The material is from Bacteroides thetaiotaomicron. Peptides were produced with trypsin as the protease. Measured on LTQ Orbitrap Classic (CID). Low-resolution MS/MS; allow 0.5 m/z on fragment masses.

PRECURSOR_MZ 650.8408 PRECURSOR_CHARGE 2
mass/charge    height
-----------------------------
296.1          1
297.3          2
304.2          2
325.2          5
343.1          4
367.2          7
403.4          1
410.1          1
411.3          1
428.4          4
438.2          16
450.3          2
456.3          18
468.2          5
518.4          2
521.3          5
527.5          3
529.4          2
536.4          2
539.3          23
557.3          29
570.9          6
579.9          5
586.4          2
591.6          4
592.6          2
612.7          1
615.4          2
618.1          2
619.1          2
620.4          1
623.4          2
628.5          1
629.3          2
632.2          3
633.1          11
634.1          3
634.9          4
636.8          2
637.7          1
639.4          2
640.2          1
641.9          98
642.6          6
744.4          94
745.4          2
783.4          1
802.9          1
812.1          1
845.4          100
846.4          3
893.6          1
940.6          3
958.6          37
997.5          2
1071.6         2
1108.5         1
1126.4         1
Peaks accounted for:
304.2: y2 +ER
744.4: y6
845.4: y7 +T
958.6: y8 +L
1071.6: y9 +I
579.9: y10(2+) +S
343.1: b4
456.3: b5 +L
557.3: b6 +T
997.5: b10
629.3: y5-H2O
940.6: y8-H2O
570.9: y10-H2O(2+)
325.2: b4-H2O
438.2: b5-H2O
539.3: b6-H2O
428.4: a5
641.9: precursor-H2O(2+)
745.4: y6 isotope
846.4: y7 isotope
Potential peptides: {"AASILTPEDVER": "secure, 99%"}
Precursor mass error: +0.0 ppm
Share of listed intensity explained: 83%
From protein: Corrinoid adenosyltransferase (BT_2760, Q8A443)
Position in protein: 85-96